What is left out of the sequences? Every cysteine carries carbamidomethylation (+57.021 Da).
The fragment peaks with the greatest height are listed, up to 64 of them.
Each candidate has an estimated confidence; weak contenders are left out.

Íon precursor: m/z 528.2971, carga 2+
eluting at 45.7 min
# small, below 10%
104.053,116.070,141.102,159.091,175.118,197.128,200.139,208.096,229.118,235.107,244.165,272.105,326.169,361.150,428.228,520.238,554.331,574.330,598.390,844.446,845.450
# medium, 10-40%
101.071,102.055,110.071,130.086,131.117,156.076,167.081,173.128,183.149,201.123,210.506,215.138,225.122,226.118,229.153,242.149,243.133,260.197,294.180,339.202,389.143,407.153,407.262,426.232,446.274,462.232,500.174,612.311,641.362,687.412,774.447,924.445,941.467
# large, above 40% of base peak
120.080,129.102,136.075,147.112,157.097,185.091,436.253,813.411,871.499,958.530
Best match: PSPSIQWLK
Estimated confidence: 0.99
Modifications: none
Calculated mass: 1054.5811 Da
Mass error: -1.4 ppm
Intensity explained: 48%
Measured neutral mass: 1054.580 Da
Residues whose order the peaks leave open: none
Matched peaks:
- 147.112: y1
- 260.197: y2
- 446.274: y3
- 574.330: y4
- 687.412: y5
- 774.447: y6
- 871.499: y7
- 436.253: y7^2+
- 958.530: y8
- 185.091: b2
- 129.102: y1-H2O
- 130.086: y1-NH3
- 167.081: b2-H2O
- 157.097: a2
- 426.232: internal-PSIQ
- 428.228: internal-IQW
- 612.311: internal-PSIQW
- 101.071: imm(Q)
- 159.091: imm(W)

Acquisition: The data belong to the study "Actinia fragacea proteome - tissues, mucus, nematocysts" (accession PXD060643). The sample analysed here came from Actinia fragacea. SDT lysis with sonication (tissues homogenised), FASP with trypsin digestion, C18 desalting; nano-LC-MS/MS on PepMap C18 column, Q Exactive HF, positive mode, data-dependent top-15 acquisition. Sample conditions: extract: SDT buffer protein extract, trypsin digest. Enzymatic digestion was performed using trypsin. Setup: Q Exactive HF, HCD.